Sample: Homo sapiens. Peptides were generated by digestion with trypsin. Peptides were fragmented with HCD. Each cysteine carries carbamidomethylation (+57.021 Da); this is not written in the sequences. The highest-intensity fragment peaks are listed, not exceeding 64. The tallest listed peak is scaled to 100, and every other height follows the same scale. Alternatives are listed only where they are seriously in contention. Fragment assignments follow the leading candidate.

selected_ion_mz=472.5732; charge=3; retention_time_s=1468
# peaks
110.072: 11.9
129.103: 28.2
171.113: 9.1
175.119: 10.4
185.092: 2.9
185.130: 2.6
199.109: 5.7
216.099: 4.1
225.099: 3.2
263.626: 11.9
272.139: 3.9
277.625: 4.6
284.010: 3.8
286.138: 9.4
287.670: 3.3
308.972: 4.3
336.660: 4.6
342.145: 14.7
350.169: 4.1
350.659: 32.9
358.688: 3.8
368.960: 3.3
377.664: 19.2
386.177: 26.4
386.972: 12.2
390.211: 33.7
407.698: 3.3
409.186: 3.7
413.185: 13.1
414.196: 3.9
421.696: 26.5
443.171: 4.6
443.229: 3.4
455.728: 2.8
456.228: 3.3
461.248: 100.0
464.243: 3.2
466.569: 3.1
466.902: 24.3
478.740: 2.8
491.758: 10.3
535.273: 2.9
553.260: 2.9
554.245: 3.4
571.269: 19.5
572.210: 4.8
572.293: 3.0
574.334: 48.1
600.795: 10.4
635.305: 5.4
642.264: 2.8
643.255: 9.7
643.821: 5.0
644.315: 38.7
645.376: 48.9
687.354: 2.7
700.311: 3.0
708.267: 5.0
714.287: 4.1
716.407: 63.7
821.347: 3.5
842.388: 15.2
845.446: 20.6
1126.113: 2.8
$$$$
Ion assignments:
mz,ion
175.119,y1 +R
390.211,y3 +SQ
461.248,y4 +A
574.334,y5 +I
287.670,y5(2+)
645.376,y6 +A
716.407,y7 +A
845.446,y8 +Q[+0.9840]
491.758,y9(2+) +H
535.273,y10(2+) +S
600.795,y11(2+) +M
644.315,y12(2+) +S
571.269,b5
286.138,b5(2+)
700.311,b6 +Q[+0.9840]
350.659,b6(2+)
386.177,b7(2+) +A
842.388,b8 +A
421.696,b8(2+)
635.305,y12-18(2+)
199.109,b2-17
553.260,b5-18
554.245,b5-17
277.625,b5-17(2+)
342.145,b6-17(2+)
377.664,b7-17(2+)
413.185,b8-17(2+)
466.569,precursor-18(3+)
466.902,precursor-17(3+)
185.130,internal AI
216.099,internal SQ
225.099,internal SH
409.186,internal HQ[+0.9840]AA
443.171,internal SMSH
110.072,imm H
Best match: KSMSHQ[+0.9840]AAIASQR (near certain)
PTMs: deamidation on Q6; Chemical formula: C57H98N20O20S; Error: -0.7 ppm; Cleavages seen: 11 of 12; Protein: Vacuolar protein sorting-associated protein 26B (VPS26B, Q4G0F5); Organism: Homo sapiens; Precursor neutral mass: 1414.698 Da